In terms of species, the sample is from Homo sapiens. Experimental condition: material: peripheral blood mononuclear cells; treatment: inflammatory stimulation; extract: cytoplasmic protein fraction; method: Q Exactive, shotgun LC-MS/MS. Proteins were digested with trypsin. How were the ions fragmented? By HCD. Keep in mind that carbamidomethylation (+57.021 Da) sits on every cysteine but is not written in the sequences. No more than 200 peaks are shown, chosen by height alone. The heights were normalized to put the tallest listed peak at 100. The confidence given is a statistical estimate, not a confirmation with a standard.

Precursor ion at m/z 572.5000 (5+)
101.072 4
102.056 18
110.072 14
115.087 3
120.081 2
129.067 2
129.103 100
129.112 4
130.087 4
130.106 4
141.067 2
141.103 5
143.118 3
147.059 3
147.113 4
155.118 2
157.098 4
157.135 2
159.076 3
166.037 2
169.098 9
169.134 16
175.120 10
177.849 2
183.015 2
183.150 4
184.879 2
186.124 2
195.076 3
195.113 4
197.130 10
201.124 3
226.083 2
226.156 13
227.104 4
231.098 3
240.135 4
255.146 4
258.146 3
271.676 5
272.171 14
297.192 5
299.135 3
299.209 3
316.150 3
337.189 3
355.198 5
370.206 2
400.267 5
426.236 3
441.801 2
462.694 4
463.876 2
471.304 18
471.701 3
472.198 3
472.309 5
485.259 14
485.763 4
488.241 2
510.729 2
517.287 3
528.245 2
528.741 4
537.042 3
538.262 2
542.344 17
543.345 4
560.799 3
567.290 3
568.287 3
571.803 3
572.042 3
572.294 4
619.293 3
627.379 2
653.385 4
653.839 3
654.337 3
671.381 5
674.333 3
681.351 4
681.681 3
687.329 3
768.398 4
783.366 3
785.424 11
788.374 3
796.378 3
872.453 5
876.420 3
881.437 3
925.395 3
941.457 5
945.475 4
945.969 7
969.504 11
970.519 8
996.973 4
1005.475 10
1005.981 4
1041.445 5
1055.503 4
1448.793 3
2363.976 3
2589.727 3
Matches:
* KVAPKEPVEETDRPSPEPSNEAAKPR, probability 0.99
Error: +2.3 ppm | Protein: Opioid growth factor receptor-like protein 1 (OGFRL1, Q5TC84) | Taxon: Homo sapiens | Observed mass: 2857.464 Da | Residues whose order the peaks leave open: K1-A3, P4-E6, P7-V8, T11-D12, R13-E17
Assignments:
y1 175.12
y2 272.17
y3 400.27
y4 471.30
y5 542.34
y5++ 271.68
y6 671.38
y7 785.42
y8 872.45
y9 969.50
y9++ 485.26
y14++ 768.40
y16++ 876.42
y18++ 1005.48
b3 299.21
b6 653.39
b17++ 945.48
y2-NH3 255.15
y13-H2O++ 681.35
y18-NH3++ 996.97
b3-H2O++ 141.10
b12-NH3++ 653.84
int. APK 297.19
int. PSN 299.14
int. PKE-H2O 337.19
int. PKE 355.20
int. APKE 426.24
immonium E 102.06
immonium R 129.11
y4 13C 472.31
y9++ 13C 485.76
y5 13C 543.35
b12-NH3++ 13C 654.34
b17++ 13C 945.97
y18++ 13C 1005.98